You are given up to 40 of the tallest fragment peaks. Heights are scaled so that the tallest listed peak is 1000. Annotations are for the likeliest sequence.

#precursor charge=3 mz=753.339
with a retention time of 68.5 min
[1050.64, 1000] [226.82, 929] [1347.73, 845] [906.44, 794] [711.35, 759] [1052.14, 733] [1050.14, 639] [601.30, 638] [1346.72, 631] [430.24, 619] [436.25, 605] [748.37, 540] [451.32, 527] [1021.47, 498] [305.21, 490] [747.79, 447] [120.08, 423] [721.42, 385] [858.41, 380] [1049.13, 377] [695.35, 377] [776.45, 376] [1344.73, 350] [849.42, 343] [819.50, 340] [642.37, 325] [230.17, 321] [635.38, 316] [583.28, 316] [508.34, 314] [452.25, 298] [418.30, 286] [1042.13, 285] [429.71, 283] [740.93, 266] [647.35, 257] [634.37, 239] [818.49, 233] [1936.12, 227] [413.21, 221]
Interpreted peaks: 430.24 [y4] | 601.30 [y6 +GN] | 748.37 [y7 +F] | 849.42 [y8 +T] | 906.44 [y9 +G] | 1021.47 [y10 +D] | 436.25 [b1 +(tmtpro)-M] | 583.28 [b2 +M(ox)] | 711.35 [b3 +Q] | 858.41 [b4 +F] | 413.21 [y4-NH3] | 647.35 [b3-CH4SO] | 120.08 [Imm-F] | 305.21 [cleaved tag]
Ranked matches:
1. (tmtpro)-MM(ox)QFM(ox)TMDGTFGNPASR | less likely, 35%
2. (tmtpro)-M(ox)MQFM(ox)TMDGTFGNPASR | less likely, 30%
3. (tmtpro)-MM(ox)QFMTM(ox)DGTFGNPASR | less likely, 20%
4. (tmtpro)-M(ox)MQFMTM(ox)DGTFGNPASR | less likely, 15%
Neutral mass: 2256.995 Da

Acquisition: The peptides come from proteins digested with trypsin. Measurements were performed with Orbitrap Fusion Lumos as the instrument.